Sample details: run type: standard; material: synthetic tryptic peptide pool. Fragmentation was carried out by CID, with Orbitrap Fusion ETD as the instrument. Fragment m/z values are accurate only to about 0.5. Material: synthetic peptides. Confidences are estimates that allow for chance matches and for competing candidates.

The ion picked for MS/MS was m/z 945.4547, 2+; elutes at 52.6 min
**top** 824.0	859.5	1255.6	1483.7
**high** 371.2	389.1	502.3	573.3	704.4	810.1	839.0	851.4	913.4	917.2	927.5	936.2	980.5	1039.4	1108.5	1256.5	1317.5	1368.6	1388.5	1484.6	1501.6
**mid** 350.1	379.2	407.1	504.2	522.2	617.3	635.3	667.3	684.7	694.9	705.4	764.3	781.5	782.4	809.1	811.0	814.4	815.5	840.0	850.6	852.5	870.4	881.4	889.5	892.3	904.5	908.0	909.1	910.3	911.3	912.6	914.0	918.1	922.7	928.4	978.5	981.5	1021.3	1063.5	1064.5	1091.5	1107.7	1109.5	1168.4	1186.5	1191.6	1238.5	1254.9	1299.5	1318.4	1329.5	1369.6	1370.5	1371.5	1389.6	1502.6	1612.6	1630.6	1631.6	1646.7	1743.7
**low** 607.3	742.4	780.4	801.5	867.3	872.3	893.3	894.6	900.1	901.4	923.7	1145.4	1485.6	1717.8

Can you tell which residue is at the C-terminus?
It is lysine (K).

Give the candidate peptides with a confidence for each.
TAAYDIM(ox)QEFMALELK (confidence 0.99)

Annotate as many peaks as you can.
| m/z | ion |
|---|---|
| 371.2 | y3-18 |
| 379.2 | a4 |
| 389.1 | b4-18 or y3 |
| 407.1 | b4 |
| 502.3 | y4 |
| 504.2 | b5-18 |
| 522.2 | b5 |
| 573.3 | y5 |
| 607.3 | a6 |
| 617.3 | b6-18 |
| 635.3 | b6 |
| 704.4 | y6 |
| 705.4 | y6 isotope |
| 742.4 | y12^2+ |
| 764.3 | b7-18 |
| 782.4 | b7 |
| 824.0 | y13^2+ |
| 851.4 | y7 |
| 852.5 | y7 isotope |
| 859.5 | y14^2+ |
| 892.3 | b8-18 |
| 910.3 | b8 |
| 911.3 | b8 isotope |
| 936.2 | p-18^2+ |
| 980.5 | y8 |
| 981.5 | y8 isotope |
| 1021.3 | b9-18 |
| 1039.4 | b9 |
| 1091.5 | y9-17 |
| 1108.5 | y9 |
| 1109.5 | y9 isotope |
| 1168.4 | b10-18 |
| 1186.5 | b10 |
| 1238.5 | y10-17 |
| 1255.6 | y10 |
| 1256.5 | y10 isotope |
| 1299.5 | b11-18 |
| 1317.5 | b11 |
| 1318.4 | b11 isotope |
| 1368.6 | y11 |
| 1369.6 | y11 isotope |
| 1370.5 | b12-18 |
| 1388.5 | b12 |
| 1389.6 | b12 isotope |
| 1483.7 | y12 |
| 1501.6 | b13 |
| 1502.6 | b13 isotope |
| 1612.6 | b14-18 |
| 1630.6 | b14 |
| 1631.6 | b14 isotope |
| 1646.7 | y13 |
| 1717.8 | y14 |
| 1743.7 | b15 |

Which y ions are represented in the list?
y4, y5, y6, y7, y8, y9, y10, y11, y12, y13 and y14.

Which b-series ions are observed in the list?
b4, b5, b6, b7, b8, b9, b10, b11, b12, b13, b14 and b15.

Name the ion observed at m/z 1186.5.
Identity of m/z 1186.5: b10 - the first 10 residues (TAAYDIMQEF), charge 1+.